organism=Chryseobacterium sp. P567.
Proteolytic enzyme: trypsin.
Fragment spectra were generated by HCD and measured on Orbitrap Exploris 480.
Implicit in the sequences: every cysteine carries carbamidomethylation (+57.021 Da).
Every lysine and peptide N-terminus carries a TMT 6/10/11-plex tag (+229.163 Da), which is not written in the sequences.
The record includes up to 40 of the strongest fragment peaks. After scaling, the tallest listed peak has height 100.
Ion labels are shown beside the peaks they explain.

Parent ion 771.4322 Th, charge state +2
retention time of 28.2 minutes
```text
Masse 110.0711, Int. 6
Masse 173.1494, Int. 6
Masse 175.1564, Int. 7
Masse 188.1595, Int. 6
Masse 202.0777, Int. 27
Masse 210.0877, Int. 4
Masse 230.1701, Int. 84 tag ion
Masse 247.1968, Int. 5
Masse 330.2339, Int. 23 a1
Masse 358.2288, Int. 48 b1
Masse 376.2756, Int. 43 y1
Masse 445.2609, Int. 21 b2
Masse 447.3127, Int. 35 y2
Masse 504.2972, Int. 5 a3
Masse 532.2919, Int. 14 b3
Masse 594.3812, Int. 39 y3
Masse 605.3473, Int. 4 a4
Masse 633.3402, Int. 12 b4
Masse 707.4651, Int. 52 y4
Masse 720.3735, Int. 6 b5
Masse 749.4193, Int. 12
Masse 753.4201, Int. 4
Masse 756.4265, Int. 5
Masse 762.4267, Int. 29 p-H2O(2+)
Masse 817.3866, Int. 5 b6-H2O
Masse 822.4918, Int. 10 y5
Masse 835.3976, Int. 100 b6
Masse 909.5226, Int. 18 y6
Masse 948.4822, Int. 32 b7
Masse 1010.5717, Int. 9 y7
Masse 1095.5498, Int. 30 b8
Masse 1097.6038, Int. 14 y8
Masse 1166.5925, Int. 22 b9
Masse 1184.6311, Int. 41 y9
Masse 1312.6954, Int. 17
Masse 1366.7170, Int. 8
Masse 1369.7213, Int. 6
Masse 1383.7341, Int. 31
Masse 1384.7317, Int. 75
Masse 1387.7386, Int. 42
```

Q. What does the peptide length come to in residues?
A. Peptide length = 10 residues.

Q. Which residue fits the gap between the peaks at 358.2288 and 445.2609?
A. Gap 87.0321: serine (S), residue mass 87.0320.

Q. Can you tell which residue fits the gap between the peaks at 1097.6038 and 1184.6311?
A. The step is 87.0273; serine (S) has residue mass 87.0320 and matches it.

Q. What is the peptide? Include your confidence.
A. QSSTSDIFAK, firm

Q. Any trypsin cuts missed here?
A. Zero.

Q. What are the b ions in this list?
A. b1, b2, b3, b4, b5, b6, b7, b8 and b9.